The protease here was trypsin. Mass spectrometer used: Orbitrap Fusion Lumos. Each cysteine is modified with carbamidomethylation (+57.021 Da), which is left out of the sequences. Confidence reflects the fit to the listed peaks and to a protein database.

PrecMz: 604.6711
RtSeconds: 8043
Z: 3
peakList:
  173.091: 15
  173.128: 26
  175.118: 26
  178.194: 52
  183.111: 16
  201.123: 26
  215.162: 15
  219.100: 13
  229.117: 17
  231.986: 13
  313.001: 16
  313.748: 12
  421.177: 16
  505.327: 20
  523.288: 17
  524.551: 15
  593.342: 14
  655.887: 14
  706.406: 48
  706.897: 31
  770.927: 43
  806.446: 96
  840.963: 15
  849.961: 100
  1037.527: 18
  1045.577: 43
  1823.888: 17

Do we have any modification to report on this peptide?
No, none.

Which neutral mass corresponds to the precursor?
Result 1810.991 Da; calc: (m/z − 1.00728) × 3.

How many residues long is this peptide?
Number of residues: 15.

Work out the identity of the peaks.
y1 = 175.118, y8^2 = 505.327, y10^2 = 655.887, y11^2 = 706.406, y12^2 = 770.927, y13^2 = 806.446, y14^2 = 849.961, b2 = 201.123, y14-H2O^2 = 840.963, b2-H2O = 183.111, a2 = 173.128, int. DL = 229.117

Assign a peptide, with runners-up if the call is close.
LSAETWDLLRLPLER (firm)

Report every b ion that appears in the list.
b2.

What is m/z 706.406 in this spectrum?
Peak at m/z 706.406, assigned y11^2: the last 11 residues (TWDLLRLPLER), charge 2+.

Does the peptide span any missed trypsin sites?
1: after R10.

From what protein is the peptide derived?
G-protein-signaling modulator 1 (GPSM1, Q86YR5), residues 412 to 426.